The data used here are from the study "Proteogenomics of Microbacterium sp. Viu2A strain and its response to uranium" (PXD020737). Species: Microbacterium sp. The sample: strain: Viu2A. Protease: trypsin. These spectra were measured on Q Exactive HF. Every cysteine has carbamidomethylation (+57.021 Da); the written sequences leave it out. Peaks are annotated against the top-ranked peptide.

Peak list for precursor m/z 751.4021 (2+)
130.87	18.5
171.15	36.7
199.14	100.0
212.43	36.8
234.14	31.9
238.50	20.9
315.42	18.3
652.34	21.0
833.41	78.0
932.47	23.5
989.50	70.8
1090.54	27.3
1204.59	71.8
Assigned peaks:
y2 234.14
y8 833.41
y9 932.47
y10 989.50
y11 1090.54
y12 1204.59
y13^2 652.34
b2 199.14
a2 171.15
Potential peptides:
1. VVVNTGVGEAARDSK (confidence 99%)
Modifications: none
Theoretical neutral mass: 1500.7896 Da
Matched intensity: 83%
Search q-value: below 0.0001
Measured neutral mass: 1500.790 Da